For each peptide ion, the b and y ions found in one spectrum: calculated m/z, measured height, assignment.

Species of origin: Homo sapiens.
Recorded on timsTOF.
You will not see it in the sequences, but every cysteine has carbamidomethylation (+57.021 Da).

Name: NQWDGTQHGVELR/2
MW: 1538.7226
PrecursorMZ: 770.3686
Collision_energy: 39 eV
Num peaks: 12
417.246 36 y3
516.314 51 y4
573.336 76 y5
601.237 33 b5
702.284 100 b6
710.394 59 y6
939.501 64 y8
967.402 53 b8
996.522 74 y9
1111.549 50 y10
1123.492 34 b10
1365.618 35 b12

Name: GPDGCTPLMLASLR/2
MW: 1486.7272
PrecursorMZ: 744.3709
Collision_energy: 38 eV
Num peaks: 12
327.130 60 b4
375.235 24 y3
487.161 100 b5
559.356 24 y5
588.208 81 b6
798.345 47 b8
803.481 49 y7
900.534 95 y8
929.386 66 b9
1001.581 19 y9
1042.470 91 b10
1161.612 36 y10

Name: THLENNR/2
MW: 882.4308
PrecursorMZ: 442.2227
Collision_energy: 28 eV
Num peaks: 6
352.198 43 b3
403.205 45 y3
532.247 33 y4
645.331 100 y5
709.326 34 b6
782.390 34 y6

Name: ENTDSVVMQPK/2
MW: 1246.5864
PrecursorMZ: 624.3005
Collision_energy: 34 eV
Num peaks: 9
244.166 30 y2
372.224 67 y3
503.265 100 y4
547.199 99 b5
602.333 34 y5
701.401 59 y6
788.433 16 y7
903.460 48 y8
1004.508 34 y9

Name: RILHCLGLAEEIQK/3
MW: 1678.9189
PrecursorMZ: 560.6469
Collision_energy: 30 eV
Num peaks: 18
340.687 54 b5(2+)
383.277 5 b3
388.255 25 y3
425.739 54 b7(2+)
500.787 23 y9(2+)
517.800 68 b9(2+)
520.335 34 b4
582.321 68 b10(2+)
646.341 35 y5
646.843 34 b11(2+)
680.366 60 b5
717.378 36 y6
767.414 100 b13(2+)
793.450 32 b6
850.472 26 b7
887.483 20 y8
1160.598 24 y10
1163.635 28 b10

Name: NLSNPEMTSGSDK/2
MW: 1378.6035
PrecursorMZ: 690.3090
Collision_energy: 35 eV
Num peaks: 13
228.134 53 b2
315.166 33 b3
349.172 14 y3
406.193 25 y4
429.209 80 b4
493.225 27 y5
594.273 29 y6
725.313 33 y7
854.356 34 y8
887.393 25 b8
951.409 100 y9
1065.452 33 y10
1152.484 53 y11